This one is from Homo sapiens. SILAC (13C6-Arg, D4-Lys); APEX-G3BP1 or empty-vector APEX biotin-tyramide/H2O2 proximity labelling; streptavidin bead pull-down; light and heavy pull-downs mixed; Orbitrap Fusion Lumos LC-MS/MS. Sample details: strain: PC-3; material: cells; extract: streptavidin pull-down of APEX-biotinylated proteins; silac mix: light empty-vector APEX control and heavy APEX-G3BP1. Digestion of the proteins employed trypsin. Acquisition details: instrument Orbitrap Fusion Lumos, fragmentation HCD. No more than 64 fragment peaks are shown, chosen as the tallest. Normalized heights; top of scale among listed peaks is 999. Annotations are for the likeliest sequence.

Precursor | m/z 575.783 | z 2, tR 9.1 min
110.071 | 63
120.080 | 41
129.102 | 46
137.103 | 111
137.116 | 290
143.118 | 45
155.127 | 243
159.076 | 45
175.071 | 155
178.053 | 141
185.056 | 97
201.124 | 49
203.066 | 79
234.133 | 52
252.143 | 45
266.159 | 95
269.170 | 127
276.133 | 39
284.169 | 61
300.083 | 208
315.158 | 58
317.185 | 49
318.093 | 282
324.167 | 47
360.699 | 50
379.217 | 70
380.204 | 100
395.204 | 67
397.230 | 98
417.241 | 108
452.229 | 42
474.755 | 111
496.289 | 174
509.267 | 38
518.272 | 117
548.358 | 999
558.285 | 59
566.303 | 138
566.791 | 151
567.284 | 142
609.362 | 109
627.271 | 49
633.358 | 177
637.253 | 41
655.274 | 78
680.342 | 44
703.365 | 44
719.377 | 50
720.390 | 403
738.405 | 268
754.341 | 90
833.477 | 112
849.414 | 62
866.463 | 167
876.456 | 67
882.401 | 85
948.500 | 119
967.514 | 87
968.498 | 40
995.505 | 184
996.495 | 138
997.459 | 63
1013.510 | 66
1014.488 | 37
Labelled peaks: 720.39: y_6 | 137.12: y_1-H2O | 318.09: b_3 | 155.13: y_1 | 300.08: b_3-H2O | 633.36: y_5 | 175.07: a_2 | 269.17: y_2 | 948.50: y_8 | 518.27: y_9++ | 833.48: y_7 | 474.76: y_8++ | 417.24: y_7++ | 380.20: y_3-NH3 | 397.23: y_3 | 185.06: b_2-H2O | 754.34: b_7 | 882.40: b_8 | 203.07: b_2 | 655.27: b_6 | 379.22: y_3-H2O | 110.07: Imm-H | 360.70: y_6++ | 201.12: internal LS | 317.19: y_5++ | 627.27: a_6 | 324.17: internal SHV | 252.14: y_2-NH3 | 703.37: y_6-NH3 | 452.23: internal SHVQ | 637.25: b_6-H2O | 509.27: y_9-H2O++
Peptide matches: {"DSDLSHVQNK[Label:13C(6)15N(2)]": 0.99}
PTMs: a heavy SILAC label on K10; Chemical formula: C40[13C]6H75N13[15N]2O19; Calculated monoisotopic mass: 1149.5506 Da; Explained intensity: 49%; Bond coverage: 9 of 9; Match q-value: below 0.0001; Source protein: Heterogeneous nuclear ribonucleoprotein Q (SYNCRIP, O60506)